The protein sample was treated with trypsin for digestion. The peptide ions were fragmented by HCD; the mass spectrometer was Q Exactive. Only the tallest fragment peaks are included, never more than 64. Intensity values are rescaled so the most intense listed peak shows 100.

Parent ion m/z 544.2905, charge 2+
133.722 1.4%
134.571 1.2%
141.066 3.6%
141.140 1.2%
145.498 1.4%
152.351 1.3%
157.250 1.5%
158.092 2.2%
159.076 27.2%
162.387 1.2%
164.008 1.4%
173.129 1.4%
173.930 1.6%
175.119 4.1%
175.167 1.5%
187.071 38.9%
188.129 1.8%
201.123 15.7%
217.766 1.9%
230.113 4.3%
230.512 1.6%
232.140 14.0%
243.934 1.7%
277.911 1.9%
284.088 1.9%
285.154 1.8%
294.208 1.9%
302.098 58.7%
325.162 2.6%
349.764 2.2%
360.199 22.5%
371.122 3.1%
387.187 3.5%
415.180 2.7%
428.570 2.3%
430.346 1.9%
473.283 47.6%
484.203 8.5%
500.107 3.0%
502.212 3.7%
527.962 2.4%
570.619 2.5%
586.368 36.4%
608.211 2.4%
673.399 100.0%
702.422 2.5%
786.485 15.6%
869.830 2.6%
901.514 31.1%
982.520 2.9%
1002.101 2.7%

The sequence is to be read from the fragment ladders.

The precursor m/z of 544.2905 at charge 2+ translates to a neutral mass of 1086.566 Da.

With water plus a proton (19.018) as the starting point, the y ladder from the C-terminus reads:
y1 175.119: +156.101 = R
y2 232.140: +57.021 = G
y3 360.199: +128.059 = Q
y4 473.283: +113.084 = L/I
y5 586.368: +113.085 = L/I
y6 673.399: +87.031 = S
y7 786.485: +113.086 = L/I
y8 901.514: +115.029 = D
From the end of the y ladder to the whole peptide (MH+): 186.06 = maybe W, or A + D, or E + G; order not shown

For the b series, read from the N-terminus and start from a proton (1.007):
b? 187.071: +186.064 = maybe W, or A + D, or E + G; order not shown
b? 302.098: +115.027 = D
b? 415.180: +113.082 = L/I
b? 502.212: +87.032 = S

What the steps support is <186.064>DLSLLQGR; they leave the rest open. Any L could be I.

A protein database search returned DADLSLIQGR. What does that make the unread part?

The gap of 186.064 is DA, calculated 186.064.
Total: 1086.567 Da calculated, 1086.566 Da from the precursor.

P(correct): 99%
Fragment matches:
ion	m/z
y1-17	158.092
a2	159.076
internal-LS-28	173.129
y1	175.119
b2	187.071
internal-LS	201.123
y2	232.140
b3-18	284.088
b3	302.098
y3	360.199
a4	387.187
b4	415.180
y4	473.283
b5-18	484.203
b5	502.212
y5	586.368
y6	673.399
y7	786.485
y8	901.514